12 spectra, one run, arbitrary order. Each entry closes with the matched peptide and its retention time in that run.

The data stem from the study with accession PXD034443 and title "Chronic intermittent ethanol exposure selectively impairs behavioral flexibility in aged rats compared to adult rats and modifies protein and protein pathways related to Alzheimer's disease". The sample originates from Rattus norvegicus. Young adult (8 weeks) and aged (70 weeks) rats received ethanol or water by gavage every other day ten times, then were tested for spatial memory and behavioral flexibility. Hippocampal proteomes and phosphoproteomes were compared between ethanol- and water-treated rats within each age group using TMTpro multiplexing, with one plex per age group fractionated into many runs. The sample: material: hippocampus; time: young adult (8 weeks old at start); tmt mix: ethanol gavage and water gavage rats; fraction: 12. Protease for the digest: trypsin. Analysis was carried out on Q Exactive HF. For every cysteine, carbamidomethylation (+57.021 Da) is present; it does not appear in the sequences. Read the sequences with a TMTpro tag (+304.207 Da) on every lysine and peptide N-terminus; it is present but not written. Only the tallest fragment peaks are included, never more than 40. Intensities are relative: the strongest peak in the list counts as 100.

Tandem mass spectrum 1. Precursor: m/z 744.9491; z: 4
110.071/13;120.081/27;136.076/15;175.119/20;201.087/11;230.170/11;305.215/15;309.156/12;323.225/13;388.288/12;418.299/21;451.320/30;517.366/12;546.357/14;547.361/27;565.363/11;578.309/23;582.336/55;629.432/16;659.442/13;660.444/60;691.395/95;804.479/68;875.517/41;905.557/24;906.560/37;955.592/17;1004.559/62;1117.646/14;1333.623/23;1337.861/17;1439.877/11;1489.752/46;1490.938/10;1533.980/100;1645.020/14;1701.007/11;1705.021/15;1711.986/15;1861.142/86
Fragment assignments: {"y1": 175.119, "y5": 582.336, "y8": 905.557, "y9": 1337.861, "y11": 1533.980, "b3": 578.309, "b4": 691.395, "b5": 804.479, "b6": 875.517, "b7": 1004.559, "b8": 1117.646, "y12-NH3": 1645.020, "internal-AE": 201.087, "internal-PVK": 629.432, "internal-PTQPVK": 955.592, "whole tag": 305.215}
Peptide matches: {"DASILAEIPTQPVKPLIPPVNR": "firm"}
Recorded at 91.5 min

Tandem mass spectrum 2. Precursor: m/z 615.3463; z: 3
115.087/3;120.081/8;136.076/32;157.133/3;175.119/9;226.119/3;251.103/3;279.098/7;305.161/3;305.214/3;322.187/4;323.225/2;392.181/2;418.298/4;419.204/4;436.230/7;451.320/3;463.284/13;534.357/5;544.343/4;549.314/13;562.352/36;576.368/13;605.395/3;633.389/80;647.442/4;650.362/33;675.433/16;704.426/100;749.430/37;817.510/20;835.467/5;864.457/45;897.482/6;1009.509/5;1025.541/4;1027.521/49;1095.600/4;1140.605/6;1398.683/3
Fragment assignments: {"y1": 175.119, "y2": 322.187, "y3": 436.230, "y4": 549.314, "y5": 650.362, "y6": 749.430, "y7": 864.457, "y8": 1027.521, "y9": 1140.605, "b2": 463.284, "b3": 562.352, "b4": 633.389, "b5": 704.426, "b6": 817.510, "b8": 1095.600, "y2-NH3": 305.161, "y3-NH3": 419.204, "y8-H2O": 1009.509, "b3-H2O": 544.343, "a3": 534.357, "a4": 605.395, "internal-YD-CO": 251.103, "internal-YD": 279.098, "internal-IYD": 392.181, "imm(F)": 120.081, "imm(Y)": 136.076, "whole tag": 305.214}
Peptide matches: {"GTVAAIYDVTLNFR": "firm"}
Recorded at 93.2 min

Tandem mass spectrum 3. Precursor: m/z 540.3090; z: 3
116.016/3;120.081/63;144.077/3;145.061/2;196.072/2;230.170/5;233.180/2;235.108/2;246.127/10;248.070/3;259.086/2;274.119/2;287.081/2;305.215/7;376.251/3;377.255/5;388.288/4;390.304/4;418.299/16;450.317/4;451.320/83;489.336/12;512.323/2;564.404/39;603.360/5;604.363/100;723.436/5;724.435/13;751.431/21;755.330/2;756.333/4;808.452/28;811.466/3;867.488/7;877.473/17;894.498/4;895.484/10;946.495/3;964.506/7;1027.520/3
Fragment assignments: {"y1": 451.320, "y2": 564.404, "y3": 724.435, "y4": 811.466, "b1": 418.299, "b2": 489.336, "b3": 604.363, "b4": 751.431, "b5": 808.452, "b6": 895.484, "b6-H2O": 877.473, "a1": 390.304, "a4": 723.436, "a6": 867.488, "internal-GS": 145.061, "internal-SC": 248.070, "imm(F)": 120.081, "whole tag": 305.215}
Peptide matches: {"LADFGSCLK": "firm"}
Recorded at 77.0 min

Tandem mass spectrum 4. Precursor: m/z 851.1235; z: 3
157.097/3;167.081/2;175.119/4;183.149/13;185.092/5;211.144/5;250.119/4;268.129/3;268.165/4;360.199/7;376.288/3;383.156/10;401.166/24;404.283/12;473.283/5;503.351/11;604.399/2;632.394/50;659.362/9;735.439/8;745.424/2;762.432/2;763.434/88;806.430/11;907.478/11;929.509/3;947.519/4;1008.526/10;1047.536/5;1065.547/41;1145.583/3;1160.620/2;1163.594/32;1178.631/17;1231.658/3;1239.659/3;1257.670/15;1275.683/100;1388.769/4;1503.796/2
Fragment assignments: {"y1": 175.119, "y3": 360.199, "y4": 473.283, "y5": 659.362, "y6": 806.430, "y7": 907.478, "y8": 1008.526, "y9": 1065.547, "y10": 1178.631, "y11": 1275.683, "y12": 1388.769, "y13": 1503.796, "b1": 404.283, "b2": 503.351, "b3": 632.394, "b4": 763.434, "b6": 947.519, "b8": 1163.594, "y9-H2O": 1047.536, "y10-H2O": 1160.620, "y11-H2O": 1257.670, "b4-H2O": 745.424, "b6-H2O": 929.509, "b8-H2O": 1145.583, "a1": 376.288, "a3": 604.399, "a4": 735.439, "internal-PS-CO": 157.097, "internal-PS-H2O": 167.081, "internal-LP-CO": 183.149, "internal-PS": 185.092, "internal-LP": 211.144, "internal-PLG": 268.165, "internal-PSTD": 401.166}
Peptide matches: {"VVEMPSTDLPLGTTFWLGQR": "firm"}
Recorded at 101.5 min

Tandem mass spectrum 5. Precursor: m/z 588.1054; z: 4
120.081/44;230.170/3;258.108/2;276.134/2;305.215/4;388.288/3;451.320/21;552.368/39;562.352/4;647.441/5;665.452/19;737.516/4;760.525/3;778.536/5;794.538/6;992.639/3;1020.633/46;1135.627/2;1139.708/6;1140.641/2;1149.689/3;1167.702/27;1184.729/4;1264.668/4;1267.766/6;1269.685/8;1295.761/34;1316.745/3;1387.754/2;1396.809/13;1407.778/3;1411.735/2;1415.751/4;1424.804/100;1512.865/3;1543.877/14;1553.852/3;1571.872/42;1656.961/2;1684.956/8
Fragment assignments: {"y1": 451.320, "y2": 552.368, "y3": 665.452, "y4": 778.536, "b1": 737.516, "b2": 794.538, "b4": 1020.633, "b5": 1167.702, "b6": 1295.761, "b7": 1424.804, "b8": 1571.872, "b9": 1684.956, "y3-H2O": 647.441, "y4-H2O": 760.525, "b5-H2O": 1149.689, "b7-NH3": 1407.778, "b8-H2O": 1553.852, "a4": 992.639, "a5": 1139.708, "a6": 1267.766, "a7": 1396.809, "a8": 1543.877, "a9": 1656.961, "internal-QE": 258.108, "internal-FQ": 276.134, "imm(F)": 120.081, "whole tag": 305.215}
Peptide matches: {"KGPEFQEFLLTK": "firm"}
Recorded at 79.2 min

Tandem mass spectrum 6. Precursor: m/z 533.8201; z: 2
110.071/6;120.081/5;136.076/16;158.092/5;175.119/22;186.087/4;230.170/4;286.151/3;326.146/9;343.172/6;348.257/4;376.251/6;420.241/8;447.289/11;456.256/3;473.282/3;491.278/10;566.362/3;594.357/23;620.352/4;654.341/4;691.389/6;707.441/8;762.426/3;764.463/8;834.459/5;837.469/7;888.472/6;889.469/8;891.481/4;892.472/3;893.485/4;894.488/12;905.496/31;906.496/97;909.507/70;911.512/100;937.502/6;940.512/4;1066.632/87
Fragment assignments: {"y1": 175.119, "y4": 473.282, "y5": 620.352, "y6": 691.389, "b1": 376.251, "b2": 447.289, "b3": 594.357, "b4": 707.441, "b5": 764.463, "y1-NH3": 158.092, "y2-NH3": 286.151, "y3-NH3": 343.172, "y4-NH3": 456.256, "a1": 348.257, "a3": 566.362, "p": 1066.632, "imm(F)": 120.081}
Peptide matches: {"AAFLGQR": "firm"}
Recorded at 50.1 min

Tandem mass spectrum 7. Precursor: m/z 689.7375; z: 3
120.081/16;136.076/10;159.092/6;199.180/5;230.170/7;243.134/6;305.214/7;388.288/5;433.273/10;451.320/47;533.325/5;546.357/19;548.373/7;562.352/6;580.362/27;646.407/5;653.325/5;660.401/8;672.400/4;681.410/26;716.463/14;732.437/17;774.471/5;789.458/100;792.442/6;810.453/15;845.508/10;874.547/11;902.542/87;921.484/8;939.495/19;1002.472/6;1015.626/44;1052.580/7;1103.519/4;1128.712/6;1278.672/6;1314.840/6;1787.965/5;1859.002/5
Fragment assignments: {"y1": 451.320, "y2": 580.362, "y3": 681.410, "y4": 810.453, "y5": 939.495, "y6": 1052.580, "b1": 433.273, "b2": 546.357, "b3": 732.437, "b4": 789.458, "b5": 902.542, "b6": 1015.626, "b7": 1128.712, "y2-H2O": 562.352, "y4-H2O": 792.442, "y5-H2O": 921.484, "a5": 874.547, "internal-IE": 243.134, "imm(W)": 159.092, "whole tag": 305.214}
Peptide matches: {"QLWGLLIEETEK": "firm"}
Recorded at 98.8 min

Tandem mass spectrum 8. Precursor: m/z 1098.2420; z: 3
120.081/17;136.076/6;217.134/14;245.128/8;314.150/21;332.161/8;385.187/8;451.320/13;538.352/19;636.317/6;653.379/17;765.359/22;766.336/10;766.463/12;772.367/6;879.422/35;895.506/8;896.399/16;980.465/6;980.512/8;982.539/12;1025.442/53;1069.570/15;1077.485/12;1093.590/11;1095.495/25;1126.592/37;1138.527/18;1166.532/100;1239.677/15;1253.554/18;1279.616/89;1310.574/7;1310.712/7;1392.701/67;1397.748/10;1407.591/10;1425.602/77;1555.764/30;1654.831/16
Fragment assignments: {"y1": 451.320, "y2": 538.352, "y3": 653.379, "y4": 766.463, "y5": 895.506, "y6": 982.539, "y7": 1069.570, "y8": 1126.592, "y9": 1239.677, "y10": 1310.712, "y11": 1397.748, "b4": 766.336, "b5": 879.422, "b6": 980.465, "b7": 1095.495, "b8": 1166.532, "b9": 1279.616, "b10": 1392.701, "b11": 1555.764, "b12": 1654.831, "b7-H2O": 1077.485, "imm(Y)": 136.076}
Peptide matches: {"ECDGLTDALLYVIQSALGSSEIDSK": "firm"}
Recorded at 108.2 min

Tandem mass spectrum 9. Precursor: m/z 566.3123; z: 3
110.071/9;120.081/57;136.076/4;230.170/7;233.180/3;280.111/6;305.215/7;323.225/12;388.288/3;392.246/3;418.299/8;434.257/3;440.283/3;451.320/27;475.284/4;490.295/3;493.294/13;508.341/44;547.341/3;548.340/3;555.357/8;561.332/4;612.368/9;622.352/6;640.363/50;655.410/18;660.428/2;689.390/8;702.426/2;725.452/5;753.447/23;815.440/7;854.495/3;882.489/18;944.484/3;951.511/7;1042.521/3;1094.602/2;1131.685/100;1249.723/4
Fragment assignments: {"y1": 451.320, "y2": 508.341, "y3": 655.410, "y4": 815.440, "y5": 944.484, "b1": 392.246, "b2": 493.294, "b3": 640.363, "b4": 753.447, "b5": 882.489, "b6": 1042.521, "b2-H2O": 475.284, "b3-H2O": 622.352, "a3": 612.368, "a4": 725.452, "a5": 854.495, "imm(F)": 120.081, "whole tag": 305.215}
Peptide matches: {"STFIECFGK": "firm"}
Recorded at 76.2 min

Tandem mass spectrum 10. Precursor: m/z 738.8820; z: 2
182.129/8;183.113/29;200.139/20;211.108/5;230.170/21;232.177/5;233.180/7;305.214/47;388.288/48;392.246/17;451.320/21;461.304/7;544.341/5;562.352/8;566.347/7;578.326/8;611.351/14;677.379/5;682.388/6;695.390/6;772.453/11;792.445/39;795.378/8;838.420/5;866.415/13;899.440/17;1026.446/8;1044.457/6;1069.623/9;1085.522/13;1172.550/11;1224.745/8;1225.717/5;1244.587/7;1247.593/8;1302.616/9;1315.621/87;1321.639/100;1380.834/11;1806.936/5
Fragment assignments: {"y1": 451.320, "y2": 611.351, "y3": 682.388, "y5": 899.440, "y6": 1085.522, "b1": 392.246, "b2": 578.326, "b4": 795.378, "b5": 866.415, "b6": 1026.446, "a5": 838.420, "whole tag": 305.214}
Peptide matches: {"SWCGACK": "firm"}
Recorded at 46.4 min

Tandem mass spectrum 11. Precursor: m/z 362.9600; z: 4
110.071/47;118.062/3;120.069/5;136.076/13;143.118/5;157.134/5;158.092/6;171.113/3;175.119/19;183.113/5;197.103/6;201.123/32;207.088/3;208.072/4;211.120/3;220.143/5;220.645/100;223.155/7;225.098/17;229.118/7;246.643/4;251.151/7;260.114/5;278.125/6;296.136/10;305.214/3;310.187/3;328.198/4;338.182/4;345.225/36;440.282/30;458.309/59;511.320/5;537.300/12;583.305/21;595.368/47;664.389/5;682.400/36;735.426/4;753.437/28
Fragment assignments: {"y1": 175.119, "y3": 345.225, "y4": 458.309, "y5": 595.368, "y6": 682.400, "y7": 753.437, "b2": 583.305, "y1-NH3": 158.092, "y3-NH3": 328.198, "y6-H2O": 664.389, "y7-H2O": 735.426, "a1": 440.282, "internal-LG-CO": 143.118, "internal-LG": 171.113, "internal-SH-CO": 197.103, "internal-DL-CO": 201.123, "internal-SH-H2O": 207.088, "internal-HL-CO": 223.155, "internal-SH": 225.098, "internal-DL": 229.118, "internal-HL": 251.151, "internal-ASH-H2O": 278.125, "internal-ASH": 296.136, "internal-SHL": 338.182, "imm(H)": 110.071, "imm(Y)": 136.076, "whole tag": 305.214}
Peptide matches: {"YDLASHLGIR": "firm"}
Recorded at 48.1 min

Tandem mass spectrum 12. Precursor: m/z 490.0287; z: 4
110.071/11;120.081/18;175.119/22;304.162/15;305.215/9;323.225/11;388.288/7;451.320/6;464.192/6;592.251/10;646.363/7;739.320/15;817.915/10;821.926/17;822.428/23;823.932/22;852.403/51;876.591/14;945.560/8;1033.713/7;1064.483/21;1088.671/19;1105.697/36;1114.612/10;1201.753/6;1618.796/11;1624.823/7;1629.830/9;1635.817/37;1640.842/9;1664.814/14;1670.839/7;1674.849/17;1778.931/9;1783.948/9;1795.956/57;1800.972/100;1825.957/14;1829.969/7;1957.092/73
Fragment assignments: {"y1": 175.119, "y2": 304.162, "y3": 464.192, "y4": 592.251, "y5": 739.320, "y6": 852.403, "y8": 1064.483, "b4": 1105.697, "b2-NH3": 876.591, "b4-NH3": 1088.671, "b5-NH3": 1201.753, "p": 1957.092, "imm(F)": 120.081, "whole tag": 305.215}
Peptide matches: {"RKPDLFQCER": "firm"}
Recorded at 42.4 min